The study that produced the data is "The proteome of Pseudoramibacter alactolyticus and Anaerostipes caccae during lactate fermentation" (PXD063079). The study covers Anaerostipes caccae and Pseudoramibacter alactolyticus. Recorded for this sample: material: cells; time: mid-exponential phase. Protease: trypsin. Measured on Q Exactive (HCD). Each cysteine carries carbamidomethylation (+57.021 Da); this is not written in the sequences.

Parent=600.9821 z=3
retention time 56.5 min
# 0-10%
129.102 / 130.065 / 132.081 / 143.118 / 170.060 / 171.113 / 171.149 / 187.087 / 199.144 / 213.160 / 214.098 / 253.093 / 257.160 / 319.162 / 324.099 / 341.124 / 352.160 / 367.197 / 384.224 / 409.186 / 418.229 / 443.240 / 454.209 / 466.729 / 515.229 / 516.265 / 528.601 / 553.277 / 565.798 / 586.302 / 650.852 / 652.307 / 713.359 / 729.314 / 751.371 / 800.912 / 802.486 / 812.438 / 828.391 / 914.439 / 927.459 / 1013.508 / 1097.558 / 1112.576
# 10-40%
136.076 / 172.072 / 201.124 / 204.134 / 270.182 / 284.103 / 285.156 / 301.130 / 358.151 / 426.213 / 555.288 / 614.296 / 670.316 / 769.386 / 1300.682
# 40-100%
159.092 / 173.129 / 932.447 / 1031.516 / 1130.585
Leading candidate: SLWNGIVVYVDHVDGK
Estimated probability: 0.99
Backbone bonds with an ion: 11 of 15
Source protein: Electron transfer flavoprotein FAD-binding domain protein (etfA, B0MCR0)
Species: Anaerostipes caccae
Precursor neutral mass: 1799.924 Da
Residues whose order the peaks leave open: S1-L2, W3-N4, G5-I6, G15-K16
Labelled peaks: 173.129 is a2, 159.092 is immonium W, 932.447 is y8, 1031.516 is y9, 1130.585 is y10, 285.156 is NGI internal, 769.386 is y7, 555.288 is y5, 670.316 is y6, 358.151 is WNG internal, 201.124 is b2, 204.134 is y2, 172.072 is NG internal, 301.130 is WN internal, 136.076 is immonium Y, 1300.682 is y12, 270.182 is GIV internal, 384.224 is NGIV internal, 319.162 is y3, 565.798 is y10 2+, 171.149 is VV-CO internal, 352.160 is VDH internal, 409.186 is HVDG internal, 418.229 is y4, 516.265 is y9 2+, 466.729 is y8 2+, 914.439 is y8-H2O, 1013.508 is y9-H2O, 515.229 is YVDH internal, 143.118 is GI-CO internal, 171.113 is GI internal, 129.102 is y1-H2O, 1112.576 is y10-H2O, 253.093 is DH internal, 213.160 is IV internal, 650.852 is y12 2+, 652.307 is y6-H2O, 199.144 is VV internal, 751.371 is y7-H2O, 800.912 is y14 2+